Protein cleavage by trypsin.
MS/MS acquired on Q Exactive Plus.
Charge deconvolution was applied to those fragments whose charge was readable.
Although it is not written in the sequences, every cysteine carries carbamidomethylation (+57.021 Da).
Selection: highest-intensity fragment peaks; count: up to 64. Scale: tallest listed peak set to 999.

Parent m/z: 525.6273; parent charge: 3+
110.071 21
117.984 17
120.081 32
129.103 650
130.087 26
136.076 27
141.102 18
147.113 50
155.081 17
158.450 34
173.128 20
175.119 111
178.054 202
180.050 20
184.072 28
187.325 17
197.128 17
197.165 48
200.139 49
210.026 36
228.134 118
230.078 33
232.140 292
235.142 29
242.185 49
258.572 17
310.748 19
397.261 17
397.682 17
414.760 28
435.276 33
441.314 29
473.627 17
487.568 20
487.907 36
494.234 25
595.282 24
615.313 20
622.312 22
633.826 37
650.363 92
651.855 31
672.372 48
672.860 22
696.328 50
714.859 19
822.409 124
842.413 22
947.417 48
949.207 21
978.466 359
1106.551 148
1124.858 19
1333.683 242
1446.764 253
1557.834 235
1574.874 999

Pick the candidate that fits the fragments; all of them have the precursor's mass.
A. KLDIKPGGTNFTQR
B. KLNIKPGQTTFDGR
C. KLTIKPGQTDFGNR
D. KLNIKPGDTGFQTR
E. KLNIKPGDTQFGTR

The answer is KLNIKPGQTTFDGR, option B. b and y ions matched to peaks: 4 for A, 11 for B, 4 for C, 7 for D and 7 for E.

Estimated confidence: 99%
Annotated peaks:
  120.081 imm. F
  175.119 y1
  232.140 y2
  242.185 b2
  494.234 y4
  595.282 y5
  672.372 b12++
  696.328 y6
  978.466 y9
  1106.551 y10
  1333.683 y12
  1446.764 y13